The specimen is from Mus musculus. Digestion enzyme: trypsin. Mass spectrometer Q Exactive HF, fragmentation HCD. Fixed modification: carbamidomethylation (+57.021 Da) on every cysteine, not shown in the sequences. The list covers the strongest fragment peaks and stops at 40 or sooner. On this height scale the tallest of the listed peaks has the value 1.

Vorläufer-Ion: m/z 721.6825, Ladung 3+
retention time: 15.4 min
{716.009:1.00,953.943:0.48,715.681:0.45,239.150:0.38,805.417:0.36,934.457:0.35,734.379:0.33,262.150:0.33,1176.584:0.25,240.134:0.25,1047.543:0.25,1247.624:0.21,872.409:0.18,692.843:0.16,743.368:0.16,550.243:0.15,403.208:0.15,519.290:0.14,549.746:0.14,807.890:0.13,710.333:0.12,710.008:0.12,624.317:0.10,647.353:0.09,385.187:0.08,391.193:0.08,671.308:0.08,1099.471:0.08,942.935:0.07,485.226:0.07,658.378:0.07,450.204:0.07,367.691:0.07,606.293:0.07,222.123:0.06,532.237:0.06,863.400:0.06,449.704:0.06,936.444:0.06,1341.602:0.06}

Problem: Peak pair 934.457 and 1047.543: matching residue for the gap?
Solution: Between the peaks lies a gap of 113.086, matching leucine or isoleucine (L/I), for which the residue mass is 113.084.

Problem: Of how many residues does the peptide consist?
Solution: It contains 18 residues.

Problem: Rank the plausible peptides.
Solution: QKYEETHAELEASQKESR, high

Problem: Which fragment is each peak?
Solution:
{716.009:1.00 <p-NH3^3>,953.943:0.48 <y16^2>,715.681:0.45 <p-H2O^3>,239.150:0.38 <b2-H2O>,805.417:0.36 <y7>,934.457:0.35 <y8>,734.379:0.33 <y6>,262.150:0.33 <y2>,1176.584:0.25 <y10>,240.134:0.25 <b2-NH3>,1047.543:0.25 <y9>,1247.624:0.21 <y11>,872.409:0.18 <y15^2>,692.843:0.16 <y12^2>,743.368:0.16 <y13^2>,550.243:0.15 <b9-NH3^2>,403.208:0.15 <y7^2>,519.290:0.14 <y4>,549.746:0.14 <b9-H2O^2>,807.890:0.13 <y14^2>,710.333:0.12 <?>,710.008:0.12 <?>,624.317:0.10 <y11^2>,647.353:0.09 <y5>,385.187:0.08 <?>,391.193:0.08 <y3>,671.308:0.08 <b11-NH3^2>,1099.471:0.08 <b9-NH3>,942.935:0.07 <b16-NH3^2>,485.226:0.07 <b8-H2O^2>,658.378:0.07 <?>,450.204:0.07 <b7-H2O^2 iso1>,367.691:0.07 <y6^2>,606.293:0.07 <b10-H2O^2>,222.123:0.06 <?>,532.237:0.06 <b4-NH3>,863.400:0.06 <y15-H2O^2>,449.704:0.06 <b7-H2O^2>,936.444:0.06 <?>,1341.602:0.06 <b11-NH3>}

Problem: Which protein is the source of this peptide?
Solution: Myosin-1 (Myh1, Q5SX40), residues 1465 to 1482.

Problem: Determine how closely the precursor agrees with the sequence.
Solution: The calculated m/z is 721.6819, so the error is +0.8 ppm.

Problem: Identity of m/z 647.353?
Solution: For m/z 647.353, the assignment is y5: the last 5 residues (QKESR), charge 1+.